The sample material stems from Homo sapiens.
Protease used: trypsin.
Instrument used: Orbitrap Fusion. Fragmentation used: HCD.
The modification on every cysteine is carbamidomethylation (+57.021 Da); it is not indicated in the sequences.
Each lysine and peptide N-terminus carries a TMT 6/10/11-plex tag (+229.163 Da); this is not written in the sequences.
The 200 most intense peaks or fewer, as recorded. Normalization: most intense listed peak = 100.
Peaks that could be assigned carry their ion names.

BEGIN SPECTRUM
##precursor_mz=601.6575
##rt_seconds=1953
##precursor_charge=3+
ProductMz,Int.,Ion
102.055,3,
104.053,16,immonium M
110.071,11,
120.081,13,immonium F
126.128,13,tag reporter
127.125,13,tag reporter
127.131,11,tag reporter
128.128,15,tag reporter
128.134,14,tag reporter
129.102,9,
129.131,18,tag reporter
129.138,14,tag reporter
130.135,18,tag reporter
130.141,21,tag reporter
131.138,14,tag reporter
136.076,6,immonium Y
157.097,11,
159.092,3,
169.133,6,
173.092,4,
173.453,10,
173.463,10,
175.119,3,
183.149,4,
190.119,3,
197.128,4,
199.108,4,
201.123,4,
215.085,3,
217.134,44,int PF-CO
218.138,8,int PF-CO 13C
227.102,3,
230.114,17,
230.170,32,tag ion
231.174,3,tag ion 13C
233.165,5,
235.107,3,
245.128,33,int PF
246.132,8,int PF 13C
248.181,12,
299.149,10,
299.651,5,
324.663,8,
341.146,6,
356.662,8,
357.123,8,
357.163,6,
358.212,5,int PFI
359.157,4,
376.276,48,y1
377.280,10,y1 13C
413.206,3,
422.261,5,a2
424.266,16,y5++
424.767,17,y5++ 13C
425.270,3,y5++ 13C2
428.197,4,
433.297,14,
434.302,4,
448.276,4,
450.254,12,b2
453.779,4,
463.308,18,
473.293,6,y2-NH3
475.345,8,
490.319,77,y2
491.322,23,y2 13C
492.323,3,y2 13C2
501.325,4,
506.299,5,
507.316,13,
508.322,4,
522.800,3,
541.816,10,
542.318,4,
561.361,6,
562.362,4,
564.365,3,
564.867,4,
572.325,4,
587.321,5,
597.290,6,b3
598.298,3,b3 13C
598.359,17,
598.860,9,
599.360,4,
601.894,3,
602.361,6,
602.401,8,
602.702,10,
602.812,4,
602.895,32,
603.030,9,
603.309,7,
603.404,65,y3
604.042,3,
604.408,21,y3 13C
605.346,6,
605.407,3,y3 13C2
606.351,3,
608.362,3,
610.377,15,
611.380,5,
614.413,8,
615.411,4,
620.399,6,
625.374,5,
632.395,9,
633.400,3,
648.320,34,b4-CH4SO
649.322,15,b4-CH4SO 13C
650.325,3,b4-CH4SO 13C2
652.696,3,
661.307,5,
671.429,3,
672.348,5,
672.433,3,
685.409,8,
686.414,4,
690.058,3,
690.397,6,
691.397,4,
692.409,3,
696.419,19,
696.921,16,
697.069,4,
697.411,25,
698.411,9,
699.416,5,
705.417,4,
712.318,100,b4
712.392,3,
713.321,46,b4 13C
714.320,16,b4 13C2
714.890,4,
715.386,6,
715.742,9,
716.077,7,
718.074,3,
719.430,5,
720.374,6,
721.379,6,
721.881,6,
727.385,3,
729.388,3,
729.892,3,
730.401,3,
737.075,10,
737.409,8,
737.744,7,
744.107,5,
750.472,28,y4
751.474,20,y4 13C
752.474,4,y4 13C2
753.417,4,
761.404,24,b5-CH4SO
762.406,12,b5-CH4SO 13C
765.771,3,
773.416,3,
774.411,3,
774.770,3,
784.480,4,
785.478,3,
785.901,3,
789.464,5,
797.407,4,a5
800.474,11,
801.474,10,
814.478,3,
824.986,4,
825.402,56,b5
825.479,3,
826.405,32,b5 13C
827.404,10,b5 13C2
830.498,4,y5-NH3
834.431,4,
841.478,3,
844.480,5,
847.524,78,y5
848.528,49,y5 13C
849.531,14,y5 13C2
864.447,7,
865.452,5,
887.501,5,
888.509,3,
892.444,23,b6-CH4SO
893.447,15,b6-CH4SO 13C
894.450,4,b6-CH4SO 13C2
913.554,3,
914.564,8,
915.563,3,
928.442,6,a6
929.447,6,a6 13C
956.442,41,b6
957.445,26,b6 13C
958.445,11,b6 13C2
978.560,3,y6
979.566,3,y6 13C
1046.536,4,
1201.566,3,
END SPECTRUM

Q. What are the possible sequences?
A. GYM[+15.9949]DLMPFINK - 0.99

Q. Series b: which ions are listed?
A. b2, b3, b4, b5 and b6.

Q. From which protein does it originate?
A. Thioredoxin-like protein 1 (TXNL1, O43396), residues 122 to 132.

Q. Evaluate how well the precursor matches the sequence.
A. Theory gives m/z 601.6577; the error is then -0.3 ppm.

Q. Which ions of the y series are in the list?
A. y1, y2, y3, y4, y5 and y6.